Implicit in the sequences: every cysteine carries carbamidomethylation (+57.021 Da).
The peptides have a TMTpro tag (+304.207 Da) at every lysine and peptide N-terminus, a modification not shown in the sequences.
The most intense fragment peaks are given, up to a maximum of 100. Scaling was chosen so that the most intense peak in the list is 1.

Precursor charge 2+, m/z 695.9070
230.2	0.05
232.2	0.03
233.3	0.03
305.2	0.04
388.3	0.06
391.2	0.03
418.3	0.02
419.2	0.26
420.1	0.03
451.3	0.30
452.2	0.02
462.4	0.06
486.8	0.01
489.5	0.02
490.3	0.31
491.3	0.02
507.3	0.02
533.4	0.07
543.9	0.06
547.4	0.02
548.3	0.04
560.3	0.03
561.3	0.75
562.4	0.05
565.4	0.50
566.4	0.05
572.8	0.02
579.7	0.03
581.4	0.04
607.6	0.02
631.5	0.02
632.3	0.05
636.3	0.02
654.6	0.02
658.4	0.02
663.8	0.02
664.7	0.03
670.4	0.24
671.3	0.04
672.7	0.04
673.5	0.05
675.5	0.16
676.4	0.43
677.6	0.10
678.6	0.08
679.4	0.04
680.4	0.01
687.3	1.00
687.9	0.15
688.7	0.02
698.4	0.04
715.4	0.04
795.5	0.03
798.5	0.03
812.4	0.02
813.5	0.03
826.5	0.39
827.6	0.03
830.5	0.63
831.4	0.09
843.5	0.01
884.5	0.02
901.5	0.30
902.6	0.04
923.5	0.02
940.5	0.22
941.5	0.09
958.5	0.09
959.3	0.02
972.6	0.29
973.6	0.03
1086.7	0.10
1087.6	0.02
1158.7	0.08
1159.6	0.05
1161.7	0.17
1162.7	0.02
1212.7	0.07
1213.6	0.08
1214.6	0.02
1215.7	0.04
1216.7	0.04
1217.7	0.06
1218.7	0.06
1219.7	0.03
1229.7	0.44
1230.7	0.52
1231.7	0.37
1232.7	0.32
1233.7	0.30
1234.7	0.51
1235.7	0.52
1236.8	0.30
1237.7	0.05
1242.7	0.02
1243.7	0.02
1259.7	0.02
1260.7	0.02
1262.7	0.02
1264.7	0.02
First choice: NAAHQNK
Match confidence: confident
Alternatives: nothing close
Modified residues: only the fixed ones
Calculated mass: 1389.7974 Da
Explained intensity: 54%
Protein match: Protein deacetylase HDAC6 (Hdac6, A0A8I6GM68)
Taxon: Rattus norvegicus
Order not shown by the fragments: none
What each peak is:
- y1+, 451.3
- y2+, 565.4
- y4+, 830.5
- y5+, 901.5
- y6+, 972.6
- b1+, 419.2
- b2+, 490.3
- b3+, 561.3
- b4+, 698.4
- b5+, 826.5
- b6+, 940.5
- y2-NH3+, 548.3
- y3-H2O+, 675.5
- y3-NH3+, 676.4
- y4-NH3+, 813.5
- b6-NH3+, 923.5
- a1+, 391.2
- a2+, 462.4
- a3+, 533.4
- a4+, 670.4
- a5+, 798.5
- prec-H2O++, 687.3
- b1+ 13C, 420.1
- y1+ 13C, 452.2
- b2+ 13C, 491.3
- b3+ 13C, 562.4
- y2+ 13C, 566.4
- y3-NH3+ 13C, 677.6
- b5+ 13C, 827.6
- y4+ 13C, 831.4
- y5+ 13C, 902.6
- b6+ 13C, 941.5
- y6+ 13C, 973.6

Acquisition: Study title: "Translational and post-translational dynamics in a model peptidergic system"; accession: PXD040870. This one is from Rattus norvegicus. Proteome and phosphoproteome of rat supraoptic nucleus (neuronal cell bodies) and neurointermediate lobe (axonal terminals) were compared between control rats and rats water-deprived for 48 hours. Samples were TMTpro 16-plex labelled, pooled and fractionated by high pH reversed-phase chromatography before LC-MS/MS. The sample: strain: Sprague Dawley; material: supraoptic nucleus (neuronal cell bodies); group: treatments mixed within TMT plex: control and 48 h water deprivation; fraction: 13. Digestion of the proteins employed trypsin. The instrument was Orbitrap Fusion Lumos, and the fragmentation method was CID. Fragments were measured at unit resolution, so match them within 0.5 m/z.